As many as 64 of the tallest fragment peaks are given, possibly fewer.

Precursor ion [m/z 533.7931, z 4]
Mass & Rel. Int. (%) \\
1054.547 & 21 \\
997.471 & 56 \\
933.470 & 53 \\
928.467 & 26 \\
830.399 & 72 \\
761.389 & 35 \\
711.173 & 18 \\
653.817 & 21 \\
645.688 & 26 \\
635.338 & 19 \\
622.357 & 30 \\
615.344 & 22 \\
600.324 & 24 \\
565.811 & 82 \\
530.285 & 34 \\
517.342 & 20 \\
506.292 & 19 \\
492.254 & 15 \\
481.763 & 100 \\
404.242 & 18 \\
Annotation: 481.763 (b8^2) | 517.342 (y4) | 530.285 (b9^2) | 565.811 (b10^2) | 622.357 (b11^2) | 761.389 (y6)
Likeliest peptide: ALQHLRENPALQDEIEKK
Match confidence: highly likely, 90%
Modified residues: none
Chemical formula: C92H154N28O30
Error: +2.2 ppm
Intensity explained: 42%
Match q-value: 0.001

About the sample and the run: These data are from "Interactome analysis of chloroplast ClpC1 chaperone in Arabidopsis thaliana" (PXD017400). Source species: Arabidopsis thaliana. Sample conditions: material: rosette leaf, StrepTactin affinity eluate. The protease used was trypsin. What were the spectra measured on? Q Exactive.